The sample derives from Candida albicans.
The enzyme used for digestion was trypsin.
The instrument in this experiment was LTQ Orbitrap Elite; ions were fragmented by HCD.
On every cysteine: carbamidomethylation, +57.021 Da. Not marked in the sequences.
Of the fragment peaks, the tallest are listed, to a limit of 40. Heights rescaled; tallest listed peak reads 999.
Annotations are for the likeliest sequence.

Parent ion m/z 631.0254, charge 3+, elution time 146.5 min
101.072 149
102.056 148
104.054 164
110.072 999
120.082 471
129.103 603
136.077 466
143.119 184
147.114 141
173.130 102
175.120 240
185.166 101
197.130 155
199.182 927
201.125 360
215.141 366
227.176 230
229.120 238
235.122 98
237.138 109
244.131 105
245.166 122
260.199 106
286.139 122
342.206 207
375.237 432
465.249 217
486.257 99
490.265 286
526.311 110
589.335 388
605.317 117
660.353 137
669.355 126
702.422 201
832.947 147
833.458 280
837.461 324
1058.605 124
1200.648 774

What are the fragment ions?
110.072 is Imm-H | 199.182 is a2 | 1200.648 is y11 | 375.237 is y3 | 589.335 is y5 | 201.125 is internal-IS | 490.265 is y4 | 833.458 is y7 | 175.120 is y1 | 229.120 is internal-LD | 227.176 is b2 | 465.249 is internal-DIVH | 342.206 is b3 | 702.422 is y6 | 104.054 is Imm-M | 101.072 is Imm-Q | 832.947 is y15(2+) | 660.353 is y12-H2O(2+) | 669.355 is y12(2+) | 1058.605 is b10 | 237.138 is internal-VH | 173.130 is internal-IS-CO | 235.122 is internal-HP

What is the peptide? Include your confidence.
LLDIVHPAAQMLVDISR 0.99

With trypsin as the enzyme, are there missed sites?
No site was missed.

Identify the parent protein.
T-complex protein 1 subunit eta (CCT7, Q59YH4), residues 72 to 88.

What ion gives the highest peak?
The peak at m/z 110.072 comes from Imm-H, that is, the immonium ion of histidine.

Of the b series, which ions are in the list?
b2, b3 and b10.